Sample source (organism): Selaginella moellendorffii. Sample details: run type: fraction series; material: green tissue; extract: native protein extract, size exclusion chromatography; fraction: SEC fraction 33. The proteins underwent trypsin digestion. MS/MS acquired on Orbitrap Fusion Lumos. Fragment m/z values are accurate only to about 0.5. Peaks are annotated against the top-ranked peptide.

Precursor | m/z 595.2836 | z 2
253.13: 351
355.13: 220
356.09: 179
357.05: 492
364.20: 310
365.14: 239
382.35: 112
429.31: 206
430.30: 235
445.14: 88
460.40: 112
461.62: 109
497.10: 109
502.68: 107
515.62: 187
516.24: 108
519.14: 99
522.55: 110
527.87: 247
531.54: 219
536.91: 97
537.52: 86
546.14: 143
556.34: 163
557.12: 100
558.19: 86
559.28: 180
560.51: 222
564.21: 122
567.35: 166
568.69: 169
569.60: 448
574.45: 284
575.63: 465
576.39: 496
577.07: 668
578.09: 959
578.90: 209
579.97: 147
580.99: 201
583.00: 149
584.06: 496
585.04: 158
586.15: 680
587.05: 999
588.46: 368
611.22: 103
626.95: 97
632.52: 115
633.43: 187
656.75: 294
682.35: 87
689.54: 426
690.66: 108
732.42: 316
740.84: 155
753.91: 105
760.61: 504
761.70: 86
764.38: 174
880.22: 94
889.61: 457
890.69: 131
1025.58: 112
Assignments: 586.15 [p-H2O++] | 760.61 [y8] | 889.61 [y9] | 689.54 [y7] | 588.46 [y6] | 574.45 [a5] | 430.30 [b3] | 531.54 [y5] | 890.69 [y9 iso1] | 460.40 [y4] | 1025.58 [b10-H2O] | 690.66 [y7 iso1] | 761.70 [y8 iso1]
Best candidate: WNEATGAGQQK, probability 0.99
PTMs: none
Molecular formula: C50H76N16O18
Theoretical neutral mass: 1188.5523 Da
Matched intensity: 24%
Backbone bonds with an ion: 6 of 10
Residues whose order the peaks leave open: W1-N2, G8-K11